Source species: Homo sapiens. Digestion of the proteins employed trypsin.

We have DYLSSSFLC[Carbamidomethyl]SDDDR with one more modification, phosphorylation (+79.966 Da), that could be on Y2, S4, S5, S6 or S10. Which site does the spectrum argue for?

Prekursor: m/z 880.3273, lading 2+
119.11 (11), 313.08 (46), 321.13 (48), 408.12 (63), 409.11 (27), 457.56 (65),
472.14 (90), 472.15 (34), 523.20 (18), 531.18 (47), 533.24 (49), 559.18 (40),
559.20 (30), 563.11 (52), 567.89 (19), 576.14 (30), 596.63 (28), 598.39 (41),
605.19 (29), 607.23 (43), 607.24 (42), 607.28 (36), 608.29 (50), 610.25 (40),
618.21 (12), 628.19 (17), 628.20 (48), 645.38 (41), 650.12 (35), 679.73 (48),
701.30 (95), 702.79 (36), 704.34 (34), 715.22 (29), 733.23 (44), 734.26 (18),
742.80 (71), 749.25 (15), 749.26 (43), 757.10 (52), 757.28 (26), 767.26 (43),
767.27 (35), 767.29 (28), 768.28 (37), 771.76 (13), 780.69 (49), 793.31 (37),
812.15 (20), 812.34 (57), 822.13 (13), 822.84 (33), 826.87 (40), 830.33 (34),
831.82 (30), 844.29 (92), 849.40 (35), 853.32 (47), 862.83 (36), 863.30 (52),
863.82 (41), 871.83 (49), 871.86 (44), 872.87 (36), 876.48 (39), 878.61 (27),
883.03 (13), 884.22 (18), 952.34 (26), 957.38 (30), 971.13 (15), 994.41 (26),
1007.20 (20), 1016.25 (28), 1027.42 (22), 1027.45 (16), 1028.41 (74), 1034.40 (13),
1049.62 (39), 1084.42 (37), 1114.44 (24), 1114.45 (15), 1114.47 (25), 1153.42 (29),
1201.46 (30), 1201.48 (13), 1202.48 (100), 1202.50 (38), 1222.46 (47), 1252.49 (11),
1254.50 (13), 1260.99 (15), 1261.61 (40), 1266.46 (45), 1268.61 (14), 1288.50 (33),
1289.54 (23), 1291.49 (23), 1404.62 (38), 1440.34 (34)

What is seen for b3 at 472.14, y12^2+ at 701.30 and y11 at 1288.50 fits Y2 and does not fit S4. Evidence: b3 at 472.14, b4 at 559.18 and y12^2+ at 701.30. Fits Y2. Does not fit S5. Ion(s) b3 at 472.14, b4 at 559.18 and y12^2+ at 701.30: match for Y2, no match for S6. site: Y2 | peptide: DY[Phospho]LSSSFLC[Carbamidomethyl]SDDDR.

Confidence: confident, 99%
Assigned peaks:
- y12^2+, 701.30
- b3, 472.14
- prec-NH3^2+, 871.83
- b5-H2O, 628.20
- b10-H2O, 1222.46
- y6, 767.26
- y5, 607.24
- b4, 559.18
- y11, 1288.50
- b6-H2O, 715.22
- b9, 1153.42
- y8, 1027.42
- y6-H2O, 749.25
- y9, 1114.45
- y10, 1201.48